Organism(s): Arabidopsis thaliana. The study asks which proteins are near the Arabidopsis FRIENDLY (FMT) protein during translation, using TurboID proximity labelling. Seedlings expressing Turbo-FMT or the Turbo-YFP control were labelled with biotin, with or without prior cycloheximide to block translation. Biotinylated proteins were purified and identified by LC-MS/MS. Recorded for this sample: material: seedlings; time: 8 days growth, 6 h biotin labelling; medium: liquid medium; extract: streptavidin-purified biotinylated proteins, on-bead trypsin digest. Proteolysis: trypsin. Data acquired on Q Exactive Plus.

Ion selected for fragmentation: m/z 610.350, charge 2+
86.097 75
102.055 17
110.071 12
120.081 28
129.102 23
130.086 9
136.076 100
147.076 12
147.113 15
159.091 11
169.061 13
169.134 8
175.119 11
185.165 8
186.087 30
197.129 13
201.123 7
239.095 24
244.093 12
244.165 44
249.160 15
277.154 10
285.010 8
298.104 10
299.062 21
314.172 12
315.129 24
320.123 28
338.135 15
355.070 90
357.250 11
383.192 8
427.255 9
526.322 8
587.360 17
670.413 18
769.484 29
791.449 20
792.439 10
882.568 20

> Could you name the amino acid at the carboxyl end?
Lysine, written K.

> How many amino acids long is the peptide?
Residue count: 11.

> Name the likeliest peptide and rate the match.
SSYLVDVVLPK [0.99]

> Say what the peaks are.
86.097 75 L/I immonium
102.055 17 none
110.071 12 none
120.081 28 none
129.102 23 y1-H2O
130.086 9 y1-NH3
136.076 100 Y immonium
147.076 12 a2
147.113 15 y1
159.091 11 none
169.061 13 none
169.134 8 none
175.119 11 none
185.165 8 none
186.087 30 none
197.129 13 none
201.123 7 none
239.095 24 none
244.093 12 none
244.165 44 y2
249.160 15 internal YL-CO
277.154 10 internal YL
285.010 8 none
298.104 10 none
299.062 21 none
314.172 12 internal VDV
315.129 24 none
320.123 28 b3-H2O
338.135 15 b3
355.070 90 none
357.250 11 y3
383.192 8 none
427.255 9 internal LVDV
526.322 8 none
587.360 17 none
670.413 18 y6
769.484 29 y7
791.449 20 none
792.439 10 none
882.568 20 y8

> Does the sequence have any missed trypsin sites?
Zero.

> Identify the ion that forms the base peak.
The signal at m/z 136.076 corresponds to Y immonium, namely the immonium ion of tyrosine.

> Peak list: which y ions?
y1, y2, y3, y6, y7 and y8.